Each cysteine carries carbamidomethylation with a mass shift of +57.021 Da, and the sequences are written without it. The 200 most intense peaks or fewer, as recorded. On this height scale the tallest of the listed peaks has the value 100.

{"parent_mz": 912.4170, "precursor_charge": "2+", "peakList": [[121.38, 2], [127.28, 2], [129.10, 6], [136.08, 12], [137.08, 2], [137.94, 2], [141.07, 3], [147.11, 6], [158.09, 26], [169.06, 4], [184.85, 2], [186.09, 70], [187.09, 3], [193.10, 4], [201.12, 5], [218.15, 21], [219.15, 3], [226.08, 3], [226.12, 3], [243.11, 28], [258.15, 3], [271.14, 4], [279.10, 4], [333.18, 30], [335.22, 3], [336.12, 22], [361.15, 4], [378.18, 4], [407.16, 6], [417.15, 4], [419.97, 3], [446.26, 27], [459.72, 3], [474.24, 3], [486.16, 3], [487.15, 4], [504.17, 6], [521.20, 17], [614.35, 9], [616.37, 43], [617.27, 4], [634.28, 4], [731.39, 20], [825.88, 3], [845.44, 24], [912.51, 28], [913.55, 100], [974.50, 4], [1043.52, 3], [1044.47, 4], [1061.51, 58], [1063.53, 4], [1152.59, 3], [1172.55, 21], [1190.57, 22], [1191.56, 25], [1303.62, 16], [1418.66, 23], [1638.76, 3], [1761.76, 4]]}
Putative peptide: NAGYDIESENN(+0.98)GIIDAK [very high]
Chemical formula: C76H118N20O32
Calculated monoisotopic mass: 1822.8221 Da
Mass error: -1.5 ppm
Bond coverage: 14 of 16
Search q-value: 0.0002
Protein match: T-complex protein 1 subunit theta (LOC113498305, A0A7E5W0E1)
Species: Trichoplusia ni
Interpreted peaks: y1-H2O 129.10; Imm-Y 136.08; Imm-Y M+1 137.08; y1 147.11; a2 158.09; b2-NH3 169.06; b2 186.09; b2 M+1 187.09; y2-NH3 201.12; y2 218.15; y2 M+1 219.15; b3-NH3 226.08; b3 243.11; internal-YD 279.10; y3 333.18; internal-GYD 336.12; internal-AGYD 407.16; y4 446.26; b5-NH3 504.17; b5 521.20; y6 616.37; b6-NH3 617.27; b6 634.28; y7 731.39; y8 845.44; y9 974.50; y10-H2O 1043.52; y10-NH3 1044.47; y10 1061.51; y11-H2O 1172.55; y11 1190.57; y12 1303.62; y13 1418.66; y15 1638.76

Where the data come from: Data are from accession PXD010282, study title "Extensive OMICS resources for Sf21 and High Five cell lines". The study's record names Spodoptera frugiperda and Trichoplusia ni. The sample: strain: High Five; material: cells; extract: tryptic peptides, high pH reversed-phase prefractionated; method: MaxQuant Andromeda peak list, HCD FTMS. Digest: trypsin. Multiply charged fragments may be listed at their singly charged m/z, since the data were charge-deconvoluted.